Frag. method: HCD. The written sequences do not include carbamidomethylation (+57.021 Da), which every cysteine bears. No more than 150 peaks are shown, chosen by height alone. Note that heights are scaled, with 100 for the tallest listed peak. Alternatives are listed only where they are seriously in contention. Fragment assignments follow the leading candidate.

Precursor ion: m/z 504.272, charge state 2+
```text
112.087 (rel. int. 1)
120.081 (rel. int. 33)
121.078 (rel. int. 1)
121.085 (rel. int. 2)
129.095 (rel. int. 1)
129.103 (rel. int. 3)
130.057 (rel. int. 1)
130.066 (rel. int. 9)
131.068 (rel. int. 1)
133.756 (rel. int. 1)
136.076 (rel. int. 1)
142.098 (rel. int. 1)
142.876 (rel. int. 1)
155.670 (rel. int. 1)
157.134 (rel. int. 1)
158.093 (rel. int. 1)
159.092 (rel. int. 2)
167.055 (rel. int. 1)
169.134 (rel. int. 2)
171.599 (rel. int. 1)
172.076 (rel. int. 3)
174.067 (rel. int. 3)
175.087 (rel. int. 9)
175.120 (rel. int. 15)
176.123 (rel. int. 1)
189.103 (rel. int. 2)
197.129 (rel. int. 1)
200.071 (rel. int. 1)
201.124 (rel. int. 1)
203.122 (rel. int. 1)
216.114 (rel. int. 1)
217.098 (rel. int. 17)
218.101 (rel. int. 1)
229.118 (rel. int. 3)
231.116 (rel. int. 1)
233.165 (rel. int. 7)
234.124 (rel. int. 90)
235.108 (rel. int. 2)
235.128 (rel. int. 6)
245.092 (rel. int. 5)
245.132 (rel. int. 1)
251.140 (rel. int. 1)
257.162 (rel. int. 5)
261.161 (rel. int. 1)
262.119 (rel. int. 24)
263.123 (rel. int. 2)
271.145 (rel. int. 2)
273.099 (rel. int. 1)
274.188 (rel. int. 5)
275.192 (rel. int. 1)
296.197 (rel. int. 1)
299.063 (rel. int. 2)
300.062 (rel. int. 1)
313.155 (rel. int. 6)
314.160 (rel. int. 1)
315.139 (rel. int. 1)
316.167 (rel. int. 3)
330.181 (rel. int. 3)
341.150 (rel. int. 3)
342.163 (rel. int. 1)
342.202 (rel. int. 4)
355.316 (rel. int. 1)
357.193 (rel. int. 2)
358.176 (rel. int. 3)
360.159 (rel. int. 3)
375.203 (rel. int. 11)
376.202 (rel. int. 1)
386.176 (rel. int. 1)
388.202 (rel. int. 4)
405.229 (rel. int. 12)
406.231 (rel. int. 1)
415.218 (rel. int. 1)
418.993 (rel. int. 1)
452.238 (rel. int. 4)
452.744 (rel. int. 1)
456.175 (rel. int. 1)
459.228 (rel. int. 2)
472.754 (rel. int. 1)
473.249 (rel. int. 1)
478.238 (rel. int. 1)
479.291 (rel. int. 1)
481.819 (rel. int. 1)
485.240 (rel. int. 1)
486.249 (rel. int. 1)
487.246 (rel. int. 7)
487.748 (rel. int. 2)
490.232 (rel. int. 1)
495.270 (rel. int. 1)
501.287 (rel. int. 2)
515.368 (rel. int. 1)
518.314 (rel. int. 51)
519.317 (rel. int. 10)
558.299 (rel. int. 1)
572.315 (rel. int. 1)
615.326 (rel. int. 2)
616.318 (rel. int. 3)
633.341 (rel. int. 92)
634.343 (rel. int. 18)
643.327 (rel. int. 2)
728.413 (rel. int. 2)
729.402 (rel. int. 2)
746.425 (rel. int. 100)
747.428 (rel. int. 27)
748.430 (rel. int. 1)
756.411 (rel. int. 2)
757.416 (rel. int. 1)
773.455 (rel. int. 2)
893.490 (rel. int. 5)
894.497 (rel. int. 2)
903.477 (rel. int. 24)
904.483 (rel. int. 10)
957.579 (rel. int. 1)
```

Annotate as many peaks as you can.
y1 at 175.120 | y2 at 274.188 | y3 at 405.229 | y4 at 518.314 | y5 at 633.341 | y6 at 746.425 | y7 at 893.490 | b2 at 262.119 | b3 at 375.203 | b4 at 490.232 | y1-17 at 158.093 | y2-17 at 257.162 | y3-17 at 388.202 | y4-17 at 501.287 | y5-18 at 615.326 | y5-17 at 616.318 | y6-18 at 728.413 | y6-17 at 729.402 | b2-17 at 245.092 | b3-18 at 357.193 | b3-17 at 358.176 | a2 at 234.124 | p-18^2+ at 495.270 | int(ID-28) at 201.124 | int(MV-28) at 203.122 | int(ID) at 229.118 | int(MV) at 231.116 | int(FI-28) at 233.165 | int(LM) at 245.132 | int(FI) at 261.161 | int(IDL) at 342.202 | int(DLM) at 360.159 | int(DLMV) at 459.228 | imm. R-17 at 112.087 | imm. F at 120.081 | imm. F 13C at 121.085 | y1 13C at 176.123 | a2 13C at 235.128 | b2 13C at 263.123 | y2 13C at 275.192 | y3 13C at 406.231 | y4 13C at 519.317 | y5 13C at 634.343 | y6 13C at 747.428 | y6 13C2 at 748.430 | y7 13C at 894.497

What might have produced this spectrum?
NFIDLMVR
Probability correct: 99%

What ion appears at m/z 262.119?
Assignment for m/z 262.119: b2, i.e. the first 2 residues (NF), charge 1+.

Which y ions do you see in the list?
y1, y2, y3, y4, y5, y6 and y7.

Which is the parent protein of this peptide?
Synaptic vesicle membrane protein VAT-1 homolog-like (VAT1L, Q9HCJ6), residues 81 to 88.